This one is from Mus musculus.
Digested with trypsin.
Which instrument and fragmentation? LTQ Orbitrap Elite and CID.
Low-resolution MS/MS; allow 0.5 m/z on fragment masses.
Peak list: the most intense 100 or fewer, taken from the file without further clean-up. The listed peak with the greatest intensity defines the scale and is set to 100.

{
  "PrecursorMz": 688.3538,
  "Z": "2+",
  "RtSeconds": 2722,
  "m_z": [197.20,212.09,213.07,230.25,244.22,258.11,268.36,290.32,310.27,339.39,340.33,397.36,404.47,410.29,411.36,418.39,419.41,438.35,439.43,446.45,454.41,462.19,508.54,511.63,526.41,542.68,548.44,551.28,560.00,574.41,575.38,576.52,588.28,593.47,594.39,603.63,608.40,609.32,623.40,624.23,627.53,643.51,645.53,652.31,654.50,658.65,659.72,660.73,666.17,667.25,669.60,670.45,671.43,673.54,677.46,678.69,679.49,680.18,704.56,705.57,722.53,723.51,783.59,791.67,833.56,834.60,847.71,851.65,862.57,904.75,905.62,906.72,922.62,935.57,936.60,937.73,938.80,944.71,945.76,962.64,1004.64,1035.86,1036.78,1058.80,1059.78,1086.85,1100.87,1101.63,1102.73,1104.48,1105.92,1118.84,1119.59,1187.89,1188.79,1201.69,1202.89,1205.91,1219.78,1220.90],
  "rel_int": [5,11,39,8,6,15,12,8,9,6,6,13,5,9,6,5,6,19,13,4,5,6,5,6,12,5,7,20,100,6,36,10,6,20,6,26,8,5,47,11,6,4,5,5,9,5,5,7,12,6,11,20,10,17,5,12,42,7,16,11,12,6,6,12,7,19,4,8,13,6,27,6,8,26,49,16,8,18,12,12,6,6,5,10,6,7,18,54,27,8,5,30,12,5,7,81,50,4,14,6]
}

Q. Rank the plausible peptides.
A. [+57.0215]-LSPVAEEFRDR (0.85)

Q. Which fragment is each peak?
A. 230.25 -> a2+ | 258.11 -> b2+ | 290.32 -> y2+ | 446.45 -> y3+ | 454.41 -> b4+ | 560.00 -> y9++ | 575.38 -> y4-H2O+ | 576.52 -> y4-H2O+ isotope | 593.47 -> y4+ | 594.39 -> y4+ isotope | 603.63 -> y10++ | 654.50 -> b6+ | 679.49 -> parent-H2O++ | 722.53 -> y5+ | 723.51 -> y5+ isotope | 783.59 -> b7+ | 833.56 -> y6-H2O+ | 851.65 -> y6+ | 922.62 -> y7+ | 1004.64 -> y8-NH3+ | 1086.85 -> b9+ | 1101.63 -> y9-NH3+ | 1102.73 -> y9-NH3+ isotope | 1118.84 -> y9+ | 1201.69 -> b10+ | 1202.89 -> b10+ isotope

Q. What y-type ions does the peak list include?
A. y2, y3, y4, y5, y6, y7, y9 and y10.

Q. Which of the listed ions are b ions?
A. b2, b4, b6, b7, b9 and b10.

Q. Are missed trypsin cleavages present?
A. Yes: after R9 (1 in all).

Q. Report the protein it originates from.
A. Apolipoprotein A-I (Apoa1, Q00623), residues 164 to 174.